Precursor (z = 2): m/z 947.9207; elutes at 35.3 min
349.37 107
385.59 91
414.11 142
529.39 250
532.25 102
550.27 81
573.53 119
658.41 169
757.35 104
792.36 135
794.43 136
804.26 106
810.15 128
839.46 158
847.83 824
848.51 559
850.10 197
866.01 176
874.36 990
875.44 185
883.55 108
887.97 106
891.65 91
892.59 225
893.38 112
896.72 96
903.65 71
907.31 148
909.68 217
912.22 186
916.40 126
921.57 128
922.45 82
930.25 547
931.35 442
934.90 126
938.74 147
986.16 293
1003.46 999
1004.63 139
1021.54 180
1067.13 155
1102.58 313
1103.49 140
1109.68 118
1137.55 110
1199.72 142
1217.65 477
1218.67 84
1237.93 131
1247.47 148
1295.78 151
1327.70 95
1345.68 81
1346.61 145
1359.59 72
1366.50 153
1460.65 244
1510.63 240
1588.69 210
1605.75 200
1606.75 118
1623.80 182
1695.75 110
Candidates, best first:
1. TVSM[+15.9949]DENVQ[+0.9840]TDEGSIPR 0.95
Theoretical neutral mass: 1893.8262 Da | Precursor error: +0.3 ppm | Matched intensity: 44% | Bond coverage: 10 of 16 | From protein: RNA polymerase sigma factor (GRAN_3301, A0A4V1L5P1) | Protein positions: 109-125 | Residues the ladder does not order: T1-V2, S3-M4, E6-N7, T10-D11, G13-S14, P16-R17
Annotation: y5 (529.39), b5-18 (532.25), b5 (550.27), y6 (658.41), y15(2+) (847.83), y8 (874.36), b8 (892.59), y9 (1003.46), y9 M+1 (1004.63), b9 (1021.54), y10 (1102.58), y10 M+1 (1103.49), y12-18 (1327.70), y12 (1345.68), b12 (1366.50), y13 (1460.65), b14 (1510.63), b15-18 (1605.75), b15-18 M+1 (1606.75), b15 (1623.80)

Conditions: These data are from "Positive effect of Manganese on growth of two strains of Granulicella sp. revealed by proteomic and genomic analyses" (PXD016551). The sample was sourced from Granulicella sp. Sample conditions: strain: 5B5; genome: CP046444; material: cells (cytosolic protein extract); time: day 4 of growth; medium: PSYL5 medium. Proteins were digested with trypsin. Recorded with CID fragmentation (instrument: LTQ Orbitrap Velos). Expect fragment mass errors of up to 0.5 m/z.